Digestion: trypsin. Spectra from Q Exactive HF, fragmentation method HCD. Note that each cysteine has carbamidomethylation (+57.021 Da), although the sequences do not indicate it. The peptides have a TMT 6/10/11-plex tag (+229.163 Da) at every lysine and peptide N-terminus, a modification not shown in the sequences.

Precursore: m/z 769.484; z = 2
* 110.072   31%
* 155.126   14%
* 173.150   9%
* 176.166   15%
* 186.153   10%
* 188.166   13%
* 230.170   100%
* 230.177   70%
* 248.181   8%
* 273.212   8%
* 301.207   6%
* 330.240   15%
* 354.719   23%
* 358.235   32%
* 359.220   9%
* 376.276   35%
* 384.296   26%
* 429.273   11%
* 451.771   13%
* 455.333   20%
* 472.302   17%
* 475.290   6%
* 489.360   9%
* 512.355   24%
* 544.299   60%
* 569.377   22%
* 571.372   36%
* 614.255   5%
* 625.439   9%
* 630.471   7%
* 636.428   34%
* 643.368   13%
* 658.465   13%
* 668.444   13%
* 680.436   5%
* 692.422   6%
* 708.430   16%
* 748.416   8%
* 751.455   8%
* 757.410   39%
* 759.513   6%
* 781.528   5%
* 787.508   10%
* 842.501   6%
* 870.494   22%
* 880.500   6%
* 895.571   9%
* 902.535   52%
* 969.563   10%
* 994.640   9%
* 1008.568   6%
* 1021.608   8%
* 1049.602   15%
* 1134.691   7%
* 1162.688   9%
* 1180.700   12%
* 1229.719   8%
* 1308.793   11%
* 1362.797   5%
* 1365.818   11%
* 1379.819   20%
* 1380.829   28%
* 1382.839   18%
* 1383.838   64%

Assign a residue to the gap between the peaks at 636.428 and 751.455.
The step is 115.027; aspartate (D) has residue mass 115.027 and matches it.

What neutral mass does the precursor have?
1536.953 Da; that is (m/z − 1.00728) times 2.

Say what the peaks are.
y1 376.276 | y2 489.360 | y3 636.428 | y4 751.455 | y5 880.500 | b1 301.207 | b2 658.465 | b3 787.508 | b4 902.535 | b4++ 451.771 | b5 1049.602 | b6 1162.688 | a1 273.212 | a2 630.471 | a3 759.513 | a5 1021.608 | a6 1134.691 | whole tag 230.170

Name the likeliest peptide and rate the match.
AKEDFLK (firm, 99%)

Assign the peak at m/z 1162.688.
m/z: 1162.688 | Ion: b6 | Description: the first 6 residues (AKEDFL), charge 1+

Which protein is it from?
cAMP-dependent protein kinase catalytic subunit alpha (PRKACA, P17612), residues 23 to 29 (not unique: other genes encoding it, 1).

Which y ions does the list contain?
y1, y2, y3, y4 and y5.

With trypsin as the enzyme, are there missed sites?
Count: 1. Location: after K2.